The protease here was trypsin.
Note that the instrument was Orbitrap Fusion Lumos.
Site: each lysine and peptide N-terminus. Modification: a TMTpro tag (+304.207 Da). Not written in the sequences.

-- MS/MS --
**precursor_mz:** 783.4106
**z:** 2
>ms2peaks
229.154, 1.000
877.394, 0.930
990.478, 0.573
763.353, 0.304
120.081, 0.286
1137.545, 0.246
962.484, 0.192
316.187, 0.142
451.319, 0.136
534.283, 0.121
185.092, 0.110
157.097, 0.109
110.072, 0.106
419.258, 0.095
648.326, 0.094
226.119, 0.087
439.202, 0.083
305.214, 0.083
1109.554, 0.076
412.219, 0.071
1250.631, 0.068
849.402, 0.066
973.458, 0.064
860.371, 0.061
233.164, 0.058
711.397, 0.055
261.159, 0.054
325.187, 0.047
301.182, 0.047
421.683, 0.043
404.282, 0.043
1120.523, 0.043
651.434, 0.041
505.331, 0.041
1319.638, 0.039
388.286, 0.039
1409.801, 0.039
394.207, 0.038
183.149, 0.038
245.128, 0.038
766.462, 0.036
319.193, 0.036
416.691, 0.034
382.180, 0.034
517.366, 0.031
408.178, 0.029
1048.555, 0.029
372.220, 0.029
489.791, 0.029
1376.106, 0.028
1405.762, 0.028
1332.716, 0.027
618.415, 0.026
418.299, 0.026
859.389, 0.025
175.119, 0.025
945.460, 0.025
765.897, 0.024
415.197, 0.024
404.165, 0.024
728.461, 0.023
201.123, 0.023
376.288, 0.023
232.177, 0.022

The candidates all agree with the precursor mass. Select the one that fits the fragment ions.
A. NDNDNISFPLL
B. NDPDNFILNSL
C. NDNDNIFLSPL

C - NDNDNIFLSPL. The b and y ions that match come to 6 for A, 2 for B and 10 for C.

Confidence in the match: high
Marked peaks: 229.154 y(2)+, 316.187 y(3)+, 419.258 b(1)+, 534.283 b(2)+, 648.326 b(3)+, 763.353 b(4)+, 877.394 b(5)+, 990.478 b(6)+, 1137.545 b(7)+, 1250.631 b(8)+, 859.389 b(5)-H2O+, 860.371 b(5)-NH3+, 973.458 b(6)-NH3+, 1120.523 b(7)-NH3+, 849.402 a(5)+, 962.484 a(6)+, 1109.554 a(7)+, 157.097 internal SP-CO, 185.092 internal SP, 201.123 internal LS, 233.164 internal IF-CO, 261.159 internal IF, 120.081 imm(F), 305.214 cleaved tag